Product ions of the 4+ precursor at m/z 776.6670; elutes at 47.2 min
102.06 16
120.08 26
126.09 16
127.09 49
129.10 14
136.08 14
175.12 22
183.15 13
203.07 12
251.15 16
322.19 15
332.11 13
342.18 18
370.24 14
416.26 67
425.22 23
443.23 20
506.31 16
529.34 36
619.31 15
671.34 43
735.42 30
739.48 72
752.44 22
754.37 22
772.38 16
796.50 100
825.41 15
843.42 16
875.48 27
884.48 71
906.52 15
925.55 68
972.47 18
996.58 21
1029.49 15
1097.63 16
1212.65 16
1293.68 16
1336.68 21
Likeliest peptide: IHALATGAK[Carbamyl]SDEVPPFTLDTAEGPLLGALR, high, 90%
Precursor error: +1.3 ppm; Explained intensity: 75%; Cleavages seen: 16 of 29; Source protein: DUF2252 domain-containing protein (SCO2065, Q9S2S5); Protein positions: 158-187; Organism: Streptomyces coelicolor; Neutral mass: 3102.639 Da; Order not shown by the fragments: I1-H2, L4-A5, T6-A8, S10-E12, P14-L18, P24-L25, G27-L29
Identified fragments:
ion	m/z
immonium E	102.06
immonium F	120.08
y1	175.12
int SD	203.07
b2	251.15
b3	322.19
int SDE	332.11
int PPF	342.18
y7²⁺	370.24
y4	416.26
int PPFT	443.23
b5	506.31
y5	529.34
b12²⁺	619.31
int PPFTLD	671.34
b8	735.42
y7	739.48
y8	796.50
y17-H2O²⁺	875.48
y17²⁺	884.48
b9	906.52
y9	925.55
y10	996.58
y11	1097.63
y12	1212.65
b13	1336.68

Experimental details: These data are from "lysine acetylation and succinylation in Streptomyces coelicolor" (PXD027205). Taxonomy: Streptomyces coelicolor. Experimental condition: strain: M145; material: mycelium cells; medium: TSB with 50 mM glucose; time: log phase, 2 days. Protease: trypsin. For these measurements the instrument was Q Exactive HF-X and fragmentation was done by HCD.